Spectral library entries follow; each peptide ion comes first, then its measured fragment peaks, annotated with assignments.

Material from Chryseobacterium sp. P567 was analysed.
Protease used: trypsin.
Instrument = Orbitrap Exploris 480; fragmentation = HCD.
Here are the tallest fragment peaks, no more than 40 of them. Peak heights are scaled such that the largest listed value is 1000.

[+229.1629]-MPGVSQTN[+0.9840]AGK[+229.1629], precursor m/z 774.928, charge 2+
BEGIN PEAKS
ion at 155.0814, 96 int PG
ion at 173.1495, 104
ion at 175.1562, 48
ion at 202.0776, 197
ion at 230.1700, 991 whole tag
ion at 254.1499, 63 int PGV
ion at 333.2156, 502 a1
ion at 361.2105, 917 b1
ion at 376.2755, 114 y1
ion at 433.2969, 222 y2
ion at 497.2820, 46
ion at 504.3339, 1000 y3
ion at 515.2845, 99 b3
ion at 573.3525, 47
ion at 586.3594, 114 a4
ion at 594.8244, 378 y10++
ion at 614.3531, 155 b4
ion at 619.3606, 350 y4
ion at 685.3150, 136
ion at 701.3849, 81 b5
ion at 720.4082, 226 y5
ion at 742.8983, 197
ion at 765.9217, 73 p-H2O++
ion at 766.4105, 66 p-NH3++
ion at 829.4446, 71 b6
ion at 848.4680, 82 y6
ion at 930.4908, 65 b7
ion at 935.4977, 280 y7
ion at 948.5007, 40
ion at 1032.5153, 45
ion at 1033.5198, 67
ion at 1034.5326, 69
ion at 1045.5166, 325 b8
ion at 1091.5826, 77 y9
ion at 1116.5568, 40 b9
ion at 1170.6311, 44 y10-H2O
ion at 1188.6404, 935 y10
ion at 1319.6831, 86
ion at 1392.7207, 187
ion at 1393.7286, 294
END PEAKS
Probability: 0.99